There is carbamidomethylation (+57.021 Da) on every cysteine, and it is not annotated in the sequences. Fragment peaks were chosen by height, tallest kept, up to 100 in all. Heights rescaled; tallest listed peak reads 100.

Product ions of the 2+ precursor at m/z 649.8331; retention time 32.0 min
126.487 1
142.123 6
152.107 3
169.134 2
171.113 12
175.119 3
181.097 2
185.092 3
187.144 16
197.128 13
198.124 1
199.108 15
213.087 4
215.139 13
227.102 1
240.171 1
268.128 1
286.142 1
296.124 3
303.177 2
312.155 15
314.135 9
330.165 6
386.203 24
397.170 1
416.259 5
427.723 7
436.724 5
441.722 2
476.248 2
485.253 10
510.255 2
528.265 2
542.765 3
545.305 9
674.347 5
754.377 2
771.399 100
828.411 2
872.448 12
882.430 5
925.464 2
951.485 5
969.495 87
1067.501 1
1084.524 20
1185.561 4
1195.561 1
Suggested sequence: LTDPTPEELQR - 99%
Mods: none
Monoisotopic mass: 1297.6514 Da
Mass error: +0.2 ppm
Explained intensity: 93%
Cleavages seen: 10 of 10
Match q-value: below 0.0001
Protein: Class E vacuolar protein-sorting machinery protein HSE1 (SMACR_03471, A0A8S8ZXP3)
Position in protein: 297-307
Precursor neutral mass: 1297.652 Da
Order not fixed by the main ion series: none
Explained peaks:
| m/z | ion |
|---|---|
| 175.119 | y1 |
| 303.177 | y2 |
| 416.259 | y3 |
| 545.305 | y4 |
| 674.347 | y5 |
| 771.399 | y6 |
| 386.203 | y6(2+) |
| 872.448 | y7 |
| 436.724 | y7(2+) |
| 969.495 | y8 |
| 485.253 | y8(2+) |
| 1084.524 | y9 |
| 542.765 | y9(2+) |
| 1185.561 | y10 |
| 215.139 | b2 |
| 330.165 | b3 |
| 528.265 | b5 |
| 754.377 | y6-NH3 |
| 427.723 | y7-H2O(2+) |
| 951.485 | y8-H2O |
| 476.248 | y8-H2O(2+) |
| 1067.501 | y9-NH3 |
| 197.128 | b2-H2O |
| 312.155 | b3-H2O |
| 510.255 | b5-H2O |
| 187.144 | a2 |
| 171.113 | int. PT-CO |
| 181.097 | int. PT-H2O |
| 185.092 | int. DP-CO |
| 199.108 | int. PT |
| 213.087 | int. DP |
| 227.102 | int. PE |
| 296.124 | int. TDP-H2O |
| 314.135 | int. TDP |

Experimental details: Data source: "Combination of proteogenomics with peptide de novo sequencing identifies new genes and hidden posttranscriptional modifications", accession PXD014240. Species: Sordaria macrospora. Digestion of the proteins employed trypsin.